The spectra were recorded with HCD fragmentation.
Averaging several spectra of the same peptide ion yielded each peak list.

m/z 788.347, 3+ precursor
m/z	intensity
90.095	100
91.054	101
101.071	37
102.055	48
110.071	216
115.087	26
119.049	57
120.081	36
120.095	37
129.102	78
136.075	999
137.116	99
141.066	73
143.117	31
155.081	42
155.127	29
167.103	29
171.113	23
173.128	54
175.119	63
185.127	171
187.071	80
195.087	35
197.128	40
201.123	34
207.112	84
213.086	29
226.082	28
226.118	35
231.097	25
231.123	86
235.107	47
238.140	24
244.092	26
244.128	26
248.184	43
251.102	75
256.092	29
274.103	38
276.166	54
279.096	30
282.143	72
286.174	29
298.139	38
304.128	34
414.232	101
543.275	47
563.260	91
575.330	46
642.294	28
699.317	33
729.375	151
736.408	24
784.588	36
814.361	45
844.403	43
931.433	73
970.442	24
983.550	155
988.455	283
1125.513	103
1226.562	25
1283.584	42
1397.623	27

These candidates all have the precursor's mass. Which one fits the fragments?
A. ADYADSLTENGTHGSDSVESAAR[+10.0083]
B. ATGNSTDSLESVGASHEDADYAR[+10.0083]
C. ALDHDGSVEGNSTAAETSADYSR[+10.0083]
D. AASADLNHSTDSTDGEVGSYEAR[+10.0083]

Option A. Matches among the b and y ions: 16 for A, 1 for B, 3 for C and 1 for D.

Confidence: 99%
Peak annotations: 102.055 (immonium E), 110.071 (immonium H), 136.075 (immonium Y), 173.128 (internal SL-CO), 185.127 (y1), 187.071 (b2), 195.087 (internal HG), 201.123 (internal SL), 207.112 (internal YA-CO), 213.086 (internal TE-H2O), 226.082 (internal EN-H2O), 231.097 (internal TE), 235.107 (internal YA), 244.092 (internal EN), 251.102 (internal DY-CO), 256.092 (internal ADS-H2O), 274.103 (internal ADS), 279.096 (internal DY), 414.232 (y4), 543.275 (y5), 563.260 (y11²⁺), 642.294 (y13²⁺), 699.317 (y14²⁺), 729.375 (y7), 814.361 (y16²⁺), 844.403 (y8), 931.433 (y9), 970.442 (y10-H2O), 988.455 (y10), 1125.513 (y11), 1226.562 (y12), 1283.584 (y13), 1397.623 (y14)